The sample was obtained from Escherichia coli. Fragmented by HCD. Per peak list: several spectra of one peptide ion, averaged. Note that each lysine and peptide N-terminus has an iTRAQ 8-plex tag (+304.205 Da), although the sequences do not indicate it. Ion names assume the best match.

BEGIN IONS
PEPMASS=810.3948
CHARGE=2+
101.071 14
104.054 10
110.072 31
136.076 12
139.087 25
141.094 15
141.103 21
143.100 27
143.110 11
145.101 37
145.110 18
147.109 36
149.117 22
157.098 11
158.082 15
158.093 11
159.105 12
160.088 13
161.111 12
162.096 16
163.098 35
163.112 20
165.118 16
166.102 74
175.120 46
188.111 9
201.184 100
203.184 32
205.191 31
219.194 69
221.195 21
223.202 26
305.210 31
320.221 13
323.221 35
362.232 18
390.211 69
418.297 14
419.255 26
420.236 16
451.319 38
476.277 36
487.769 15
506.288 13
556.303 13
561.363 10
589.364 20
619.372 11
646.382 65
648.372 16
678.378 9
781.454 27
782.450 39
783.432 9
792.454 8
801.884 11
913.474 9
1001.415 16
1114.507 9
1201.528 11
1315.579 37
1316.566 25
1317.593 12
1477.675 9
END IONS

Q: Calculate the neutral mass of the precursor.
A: Taking the proton mass 1.00728 off the m/z and then multiplying by 2 gives 1618.775 Da.

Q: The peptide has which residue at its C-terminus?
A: Arginine, written R.

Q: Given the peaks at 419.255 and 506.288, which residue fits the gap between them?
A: Subtraction gives 87.033, which matches the residue mass of serine (S) (87.032).

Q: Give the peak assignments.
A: y1 at 175.120; y4 at 390.211; y9 at 1001.415; y10 at 1114.507; y11 at 1201.528; b1 at 419.255; b2 at 506.288; b3 at 619.372; b4 at 782.450; b5 at 913.474; b9 at 1317.593; y1-NH3 at 158.093; p-NH3++ at 801.884; immonium M at 104.054; immonium Y at 136.076; intact tag at 305.210

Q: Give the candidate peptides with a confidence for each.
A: NSIYMMADSGAR
Estimated confidence: 0.99
Next best: none

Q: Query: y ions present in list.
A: y1, y4, y9, y10 and y11.

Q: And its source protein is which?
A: DNA-directed RNA polymerase subunit beta' (rpoC, P0A8T7), residues 720 to 731.

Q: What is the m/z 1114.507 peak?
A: m/z 1114.507 = y10; the last 10 residues (IYMMADSGAR), charge 1+.